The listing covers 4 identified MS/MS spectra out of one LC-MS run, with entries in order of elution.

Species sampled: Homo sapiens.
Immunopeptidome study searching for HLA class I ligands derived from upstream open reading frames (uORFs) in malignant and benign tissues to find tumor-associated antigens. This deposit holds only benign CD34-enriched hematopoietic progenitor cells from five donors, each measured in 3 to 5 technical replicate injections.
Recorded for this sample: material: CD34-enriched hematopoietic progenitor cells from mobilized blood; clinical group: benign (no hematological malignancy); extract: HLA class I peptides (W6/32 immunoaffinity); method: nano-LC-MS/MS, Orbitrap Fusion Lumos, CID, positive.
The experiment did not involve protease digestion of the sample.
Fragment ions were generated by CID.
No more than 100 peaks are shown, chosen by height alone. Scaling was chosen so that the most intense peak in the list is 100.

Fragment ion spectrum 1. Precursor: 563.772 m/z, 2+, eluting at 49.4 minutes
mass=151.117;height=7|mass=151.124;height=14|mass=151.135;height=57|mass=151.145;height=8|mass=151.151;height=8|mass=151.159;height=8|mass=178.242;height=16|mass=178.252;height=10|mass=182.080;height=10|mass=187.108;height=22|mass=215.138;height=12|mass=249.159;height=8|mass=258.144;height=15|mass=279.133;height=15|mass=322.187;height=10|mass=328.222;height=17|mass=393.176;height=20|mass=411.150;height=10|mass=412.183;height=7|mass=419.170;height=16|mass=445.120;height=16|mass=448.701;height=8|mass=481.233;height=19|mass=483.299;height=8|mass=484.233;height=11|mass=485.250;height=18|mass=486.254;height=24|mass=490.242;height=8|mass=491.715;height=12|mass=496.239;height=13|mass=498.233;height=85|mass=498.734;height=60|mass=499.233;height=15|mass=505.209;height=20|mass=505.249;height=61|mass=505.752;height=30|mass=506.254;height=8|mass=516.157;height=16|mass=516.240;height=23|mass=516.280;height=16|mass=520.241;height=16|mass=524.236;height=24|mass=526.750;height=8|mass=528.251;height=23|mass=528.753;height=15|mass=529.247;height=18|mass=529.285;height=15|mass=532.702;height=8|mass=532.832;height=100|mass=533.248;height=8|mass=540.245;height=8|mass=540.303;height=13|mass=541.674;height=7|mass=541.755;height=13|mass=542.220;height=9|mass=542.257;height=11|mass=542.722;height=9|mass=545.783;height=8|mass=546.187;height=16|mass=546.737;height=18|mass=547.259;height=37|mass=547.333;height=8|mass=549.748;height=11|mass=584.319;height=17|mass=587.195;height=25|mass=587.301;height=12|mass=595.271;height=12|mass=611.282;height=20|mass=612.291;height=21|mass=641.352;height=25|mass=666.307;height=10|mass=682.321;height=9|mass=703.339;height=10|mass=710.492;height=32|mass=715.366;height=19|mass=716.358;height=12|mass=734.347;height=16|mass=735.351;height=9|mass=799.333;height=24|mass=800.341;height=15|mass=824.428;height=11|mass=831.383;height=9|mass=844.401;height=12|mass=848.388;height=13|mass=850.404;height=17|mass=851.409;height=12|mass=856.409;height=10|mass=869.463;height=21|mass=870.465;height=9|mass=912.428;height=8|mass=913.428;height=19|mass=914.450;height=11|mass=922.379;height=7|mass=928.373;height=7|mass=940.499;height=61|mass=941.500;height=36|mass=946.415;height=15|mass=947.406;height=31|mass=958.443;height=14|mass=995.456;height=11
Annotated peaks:
322.187,y2
485.250,y3
584.319,y4
715.366,y5
844.401,y6
958.443,y7
528.251,y8++
412.183,b4
481.233,b8++
528.753,y8++ iso1
Proposed sequence: APNEMVYRF
Assignment confidence: high
Formula: C51H75N13O14S

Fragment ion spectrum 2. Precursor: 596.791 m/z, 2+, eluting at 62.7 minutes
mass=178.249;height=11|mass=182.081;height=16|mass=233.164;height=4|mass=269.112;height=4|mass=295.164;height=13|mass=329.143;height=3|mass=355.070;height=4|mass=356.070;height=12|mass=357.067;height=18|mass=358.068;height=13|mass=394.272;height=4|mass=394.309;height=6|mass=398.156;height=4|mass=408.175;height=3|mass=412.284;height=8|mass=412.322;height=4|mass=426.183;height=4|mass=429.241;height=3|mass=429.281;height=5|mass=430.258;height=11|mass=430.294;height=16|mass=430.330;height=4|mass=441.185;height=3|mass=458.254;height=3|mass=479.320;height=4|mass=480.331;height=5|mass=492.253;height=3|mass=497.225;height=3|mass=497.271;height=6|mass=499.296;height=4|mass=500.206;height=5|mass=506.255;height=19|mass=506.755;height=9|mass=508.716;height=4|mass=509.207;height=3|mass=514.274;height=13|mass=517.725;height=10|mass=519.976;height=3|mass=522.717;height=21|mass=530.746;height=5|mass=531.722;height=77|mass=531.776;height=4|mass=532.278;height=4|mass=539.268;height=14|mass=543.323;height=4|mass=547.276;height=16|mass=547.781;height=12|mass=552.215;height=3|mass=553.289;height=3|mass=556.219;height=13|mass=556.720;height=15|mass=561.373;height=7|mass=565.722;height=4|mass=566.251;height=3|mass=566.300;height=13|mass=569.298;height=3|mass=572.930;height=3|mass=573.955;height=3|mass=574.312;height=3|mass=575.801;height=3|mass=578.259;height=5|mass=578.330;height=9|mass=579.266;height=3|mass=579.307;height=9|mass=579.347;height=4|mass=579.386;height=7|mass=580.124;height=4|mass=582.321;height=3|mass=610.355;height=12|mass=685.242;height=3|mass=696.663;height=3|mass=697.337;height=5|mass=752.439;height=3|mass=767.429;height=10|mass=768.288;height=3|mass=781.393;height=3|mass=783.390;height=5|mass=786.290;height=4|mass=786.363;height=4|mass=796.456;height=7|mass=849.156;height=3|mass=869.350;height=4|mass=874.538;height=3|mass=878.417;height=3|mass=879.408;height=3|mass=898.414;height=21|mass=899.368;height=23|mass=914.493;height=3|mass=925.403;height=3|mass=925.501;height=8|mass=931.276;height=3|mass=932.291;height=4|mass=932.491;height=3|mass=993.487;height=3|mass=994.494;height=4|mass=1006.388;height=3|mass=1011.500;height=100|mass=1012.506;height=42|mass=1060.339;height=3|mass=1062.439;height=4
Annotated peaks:
182.081,y1
295.164,y2
869.350,y7
783.390,b7
898.414,b8
1011.500,b9
993.487,b9-H2O
1012.506,b9 iso1
Proposed sequence: LPIEDSQDLY
Assignment confidence: high
Formula: C53H81N11O20

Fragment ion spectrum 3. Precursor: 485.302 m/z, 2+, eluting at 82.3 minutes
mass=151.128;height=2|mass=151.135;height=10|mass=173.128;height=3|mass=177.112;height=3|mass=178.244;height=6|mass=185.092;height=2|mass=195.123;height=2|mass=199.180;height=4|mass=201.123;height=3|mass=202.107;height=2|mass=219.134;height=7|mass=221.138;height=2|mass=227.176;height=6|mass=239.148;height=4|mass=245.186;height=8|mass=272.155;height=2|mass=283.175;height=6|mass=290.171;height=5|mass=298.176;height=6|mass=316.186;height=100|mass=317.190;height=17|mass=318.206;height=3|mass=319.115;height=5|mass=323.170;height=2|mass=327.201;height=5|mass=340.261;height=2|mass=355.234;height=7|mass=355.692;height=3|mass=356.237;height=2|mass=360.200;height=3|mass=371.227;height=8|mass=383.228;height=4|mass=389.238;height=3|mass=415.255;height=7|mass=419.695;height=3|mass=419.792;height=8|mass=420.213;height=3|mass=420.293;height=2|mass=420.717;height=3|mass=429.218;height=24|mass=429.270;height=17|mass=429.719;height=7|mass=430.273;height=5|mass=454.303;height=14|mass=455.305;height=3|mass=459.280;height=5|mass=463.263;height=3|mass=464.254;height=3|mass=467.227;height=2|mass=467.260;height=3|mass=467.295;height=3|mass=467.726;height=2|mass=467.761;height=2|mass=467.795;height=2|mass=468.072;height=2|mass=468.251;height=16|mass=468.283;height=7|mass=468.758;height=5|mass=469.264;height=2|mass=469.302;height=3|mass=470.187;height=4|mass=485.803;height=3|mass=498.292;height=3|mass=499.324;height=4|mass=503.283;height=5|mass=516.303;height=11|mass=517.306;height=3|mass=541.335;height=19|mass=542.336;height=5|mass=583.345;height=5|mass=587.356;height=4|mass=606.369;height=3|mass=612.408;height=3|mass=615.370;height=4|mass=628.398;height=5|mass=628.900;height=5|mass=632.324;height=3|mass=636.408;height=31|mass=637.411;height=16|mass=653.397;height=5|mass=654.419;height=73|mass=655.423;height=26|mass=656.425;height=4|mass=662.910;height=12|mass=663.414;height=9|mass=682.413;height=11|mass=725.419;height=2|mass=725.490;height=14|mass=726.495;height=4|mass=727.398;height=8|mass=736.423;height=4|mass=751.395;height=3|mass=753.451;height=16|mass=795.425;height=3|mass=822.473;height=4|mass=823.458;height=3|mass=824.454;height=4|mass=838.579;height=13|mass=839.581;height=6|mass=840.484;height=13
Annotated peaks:
219.134,y2
316.186,y3
429.270,y4
516.303,y5
615.370,y6
227.176,b2
355.234,b3
454.303,b4
541.335,b5
654.419,b6
201.123,y2-H2O
298.176,y3-H2O
498.292,y5-H2O
725.419,y7-H2O
636.408,b6-H2O
199.180,a2
185.092,int(PS)
317.190,y3 iso1
356.237,b3 iso1
430.273,y4 iso1
455.305,b4 iso1
517.306,y5 iso1
542.336,b5 iso1
637.411,b6-H2O iso1
655.423,b6 iso1
656.425,b6 iso2
Proposed sequence: ILQVSIPSL
Assignment confidence: very high
Formula: C45H80N10O13

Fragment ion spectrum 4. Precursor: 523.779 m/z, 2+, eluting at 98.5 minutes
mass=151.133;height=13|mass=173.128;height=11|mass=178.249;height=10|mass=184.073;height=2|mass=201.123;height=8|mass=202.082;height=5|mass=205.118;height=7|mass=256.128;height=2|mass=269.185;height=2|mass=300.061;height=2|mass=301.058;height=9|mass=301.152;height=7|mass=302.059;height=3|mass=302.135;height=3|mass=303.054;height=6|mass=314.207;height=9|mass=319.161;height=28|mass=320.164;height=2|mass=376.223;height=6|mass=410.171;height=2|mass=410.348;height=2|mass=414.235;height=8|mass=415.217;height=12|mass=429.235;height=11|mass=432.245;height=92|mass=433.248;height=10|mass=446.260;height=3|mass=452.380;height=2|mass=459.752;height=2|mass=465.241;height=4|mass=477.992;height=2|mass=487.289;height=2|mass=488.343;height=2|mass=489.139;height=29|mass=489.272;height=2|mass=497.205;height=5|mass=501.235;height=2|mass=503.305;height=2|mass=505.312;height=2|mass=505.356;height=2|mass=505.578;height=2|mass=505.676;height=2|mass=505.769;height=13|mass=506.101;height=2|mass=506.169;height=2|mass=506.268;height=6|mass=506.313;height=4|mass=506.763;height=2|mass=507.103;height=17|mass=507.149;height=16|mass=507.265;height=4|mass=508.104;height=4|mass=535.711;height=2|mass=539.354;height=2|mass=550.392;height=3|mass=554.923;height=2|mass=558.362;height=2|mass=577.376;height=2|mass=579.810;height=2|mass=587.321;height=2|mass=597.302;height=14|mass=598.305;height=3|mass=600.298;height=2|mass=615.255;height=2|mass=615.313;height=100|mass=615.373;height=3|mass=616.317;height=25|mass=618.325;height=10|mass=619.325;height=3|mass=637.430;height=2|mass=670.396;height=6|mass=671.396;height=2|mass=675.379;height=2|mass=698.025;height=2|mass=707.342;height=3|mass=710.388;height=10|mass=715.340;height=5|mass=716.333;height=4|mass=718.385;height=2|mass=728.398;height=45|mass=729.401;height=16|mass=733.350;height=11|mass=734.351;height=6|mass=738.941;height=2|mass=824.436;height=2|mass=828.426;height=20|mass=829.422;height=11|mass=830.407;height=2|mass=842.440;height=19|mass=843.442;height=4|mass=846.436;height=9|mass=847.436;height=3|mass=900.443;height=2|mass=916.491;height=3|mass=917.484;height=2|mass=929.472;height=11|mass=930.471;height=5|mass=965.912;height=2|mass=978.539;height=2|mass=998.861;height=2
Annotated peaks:
205.118,y2
319.161,y3
432.245,y4
618.325,y5
733.350,y6
846.436,y7
201.123,b2
314.207,b3
429.235,b4
615.313,b5
728.398,b6
842.440,b7
929.472,b8
301.152,y3-H2O
302.135,y3-NH3
414.235,y4-H2O
415.217,y4-NH3
715.340,y6-H2O
828.426,y7-H2O
597.302,b5-H2O
710.388,b6-H2O
824.436,b7-H2O
173.128,a2
587.321,a5
184.073,int(NS-H2O)
202.082,int(NS)
320.164,y3 iso1
433.248,y4 iso1
598.305,b5-H2O iso1
616.317,b5 iso1
619.325,y5 iso1
729.401,b6 iso1
734.351,y6 iso1
843.442,b7 iso1
847.436,y7 iso1
930.471,b8 iso1
Proposed sequence: SIIDWLNSV
Assignment confidence: very high
Formula: C48H75N11O15
Probable co-eluting peptide: ILAQIMPFL, 2+, precursor 523.31. Ions: y3 376.223, y4 507.265, b5 539.354, b6 670.396